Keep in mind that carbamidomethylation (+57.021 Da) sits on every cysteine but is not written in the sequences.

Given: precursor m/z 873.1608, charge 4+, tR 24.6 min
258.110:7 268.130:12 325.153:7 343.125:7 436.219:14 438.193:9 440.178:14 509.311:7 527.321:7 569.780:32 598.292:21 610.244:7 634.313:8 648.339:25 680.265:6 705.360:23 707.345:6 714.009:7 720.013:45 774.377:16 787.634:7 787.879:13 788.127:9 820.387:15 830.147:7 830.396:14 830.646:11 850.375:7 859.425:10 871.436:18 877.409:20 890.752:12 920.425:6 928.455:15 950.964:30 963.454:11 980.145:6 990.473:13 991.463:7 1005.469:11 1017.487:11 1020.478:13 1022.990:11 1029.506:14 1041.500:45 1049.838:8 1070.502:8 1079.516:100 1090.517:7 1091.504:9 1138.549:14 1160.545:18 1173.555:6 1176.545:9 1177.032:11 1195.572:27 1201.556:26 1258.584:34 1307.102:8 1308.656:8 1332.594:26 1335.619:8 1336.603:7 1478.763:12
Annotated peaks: y7+ (774.377), y8+ +P (871.436), y8++ (436.219), y9+ +G (928.455), y10+ +P(ox) (1041.500), y11+ +P (1138.549), y11++ (569.780), y12+ +G (1195.572), y12++ (598.292), y13+ +I (1308.656), y15+ +GL (1478.763), y19++ (950.964), y19+++ (634.313), y21++ +GS (1022.990), y22++ +P(ox) (1079.516), y22+++ (720.013), y24++ +GM (1173.555), y26++ +P(ox)G (1258.584), y27++ +P (1307.102), y28++ +G (1335.619), y28+++ (890.752), y32+++ (1017.487), y33+++ +P (1049.838), y35++++ +P(ox)G (830.147), b4+ (343.125), b5+ +P (440.178), b7+ +P(ox)G (610.244), b9+ +PI (820.387), b10+ +G (877.409), b14+ (1201.556), b15+ +M (1332.594), b26++ (1176.545), y22-H2O++ (1070.502), a3+ (258.110), int. P(ox)GP (268.130), int. GPP(ox)G (325.153), y35++++ M+1 (830.396), y35++++ M+2 (830.646)
ID: GDP(ox)GPP(ox)GPIGPP(ox)GGMP(ox)GSP(ox)GHDGLIGPP(ox)GPP(ox)GERGDK (confidence 70%) / GDP(ox)GPP(ox)GPIGPPGGM(ox)P(ox)GSP(ox)GHDGLIGPP(ox)GPP(ox)GERGDK (confidence 5%)
The peaks do not settle the modification site.
Measured neutral mass: 3488.614 Da

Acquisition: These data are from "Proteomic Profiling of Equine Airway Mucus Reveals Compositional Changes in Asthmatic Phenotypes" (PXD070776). The sample comes from Equus caballus. Sample conditions: material: airway mucus from bronchoalveolar lavage fluid; extract: Alcian Blue precipitated mucus pellet, FASP tryptic digest. Peptides were produced with trypsin as the protease. Peptides were fragmented with HCD and the spectra were recorded on Q Exactive HF.